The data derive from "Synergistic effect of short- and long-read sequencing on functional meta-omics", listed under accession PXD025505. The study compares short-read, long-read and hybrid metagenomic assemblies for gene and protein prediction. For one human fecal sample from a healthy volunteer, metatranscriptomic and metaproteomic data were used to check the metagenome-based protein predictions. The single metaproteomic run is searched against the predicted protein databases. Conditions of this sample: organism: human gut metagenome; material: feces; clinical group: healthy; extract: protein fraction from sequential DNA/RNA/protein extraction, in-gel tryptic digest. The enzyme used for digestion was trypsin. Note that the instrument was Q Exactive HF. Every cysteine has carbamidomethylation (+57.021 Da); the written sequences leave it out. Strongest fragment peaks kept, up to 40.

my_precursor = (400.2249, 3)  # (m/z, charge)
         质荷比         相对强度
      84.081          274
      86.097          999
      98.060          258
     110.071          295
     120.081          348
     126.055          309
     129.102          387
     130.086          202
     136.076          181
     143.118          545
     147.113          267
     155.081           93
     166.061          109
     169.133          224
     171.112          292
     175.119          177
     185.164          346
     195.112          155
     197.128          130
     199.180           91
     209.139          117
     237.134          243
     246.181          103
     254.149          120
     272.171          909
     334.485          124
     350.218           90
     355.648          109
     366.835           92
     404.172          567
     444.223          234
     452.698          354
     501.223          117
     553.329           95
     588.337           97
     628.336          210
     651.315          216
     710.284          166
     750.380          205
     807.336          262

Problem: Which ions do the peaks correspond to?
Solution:
* 147.11 = y(1)
* 246.18 = y(2)
* 651.32 = y(6)
* 750.38 = y(7)
* 444.22 = y(8)²⁺
* 129.10 = y(1)-H2O
* 130.09 = y(1)-NH3
* 185.16 = a(2)
* 350.22 = internal-IVH
* 84.08 = Imm-K-NH3
* 86.10 = Imm-L/I
* 110.07 = Imm-H

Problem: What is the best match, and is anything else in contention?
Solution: VIVHVGSTCVK 99%

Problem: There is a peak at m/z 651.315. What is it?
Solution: Peak at m/z 651.315, assigned y(6): the last 6 residues (GSTCVK), charge 1+.

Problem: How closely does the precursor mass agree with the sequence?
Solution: The calculated value is m/z 400.2253, and the resulting error is -0.9 ppm.